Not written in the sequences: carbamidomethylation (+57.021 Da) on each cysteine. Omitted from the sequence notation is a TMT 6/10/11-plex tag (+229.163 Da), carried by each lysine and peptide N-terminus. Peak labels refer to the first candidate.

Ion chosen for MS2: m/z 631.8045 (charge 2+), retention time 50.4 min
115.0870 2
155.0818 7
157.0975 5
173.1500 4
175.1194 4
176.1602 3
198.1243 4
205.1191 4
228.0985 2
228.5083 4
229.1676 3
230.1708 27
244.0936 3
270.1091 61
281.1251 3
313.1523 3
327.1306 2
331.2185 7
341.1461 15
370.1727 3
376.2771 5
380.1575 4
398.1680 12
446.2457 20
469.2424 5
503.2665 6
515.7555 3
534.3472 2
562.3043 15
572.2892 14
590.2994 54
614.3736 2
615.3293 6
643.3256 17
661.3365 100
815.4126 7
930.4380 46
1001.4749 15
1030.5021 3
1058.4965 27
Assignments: {"205.1191": "y2+ +VS", "331.2185": "b1+ +T", "446.2457": "b2+ +D", "503.2665": "b3+ +G", "590.2994": "b4+ +S", "661.3365": "b5+ +A", "815.4126": "b7+ +PG", "930.4380": "b8+ +D", "1001.4749": "b9+ +A", "1058.4965": "b10+ +G", "572.2892": "b4-H2O+", "643.3256": "b5-H2O+", "562.3043": "a4+", "1030.5021": "a10+", "155.0818": "int. PG", "157.0975": "int. GV", "244.0936": "int. GDA", "270.1091": "int. PGD", "313.1523": "int. GSAP", "341.1461": "int. APGD", "398.1680": "int. PGDAG", "230.1708": "intact tag"}
Suggested sequence: TDGSAPGDAGVS
Posterior probability: 0.99
Modifications: only the fixed ones
Precursor mass error: -3.5 ppm
Intensity explained: 88%
Bonds covered: 9 of 11
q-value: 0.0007
Species: Saccharomyces cerevisiae
Neutral mass: 1261.594 Da
Cleavage: one end was not made by the enzyme
Order not shown by the fragments: P6-G7, V11-S12

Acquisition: Sample from Saccharomyces cerevisiae. Recorded for this sample: strain: BY4743 (diploid); material: isolated nuclei. The protein sample was treated with trypsin for digestion. Run on Q Exactive.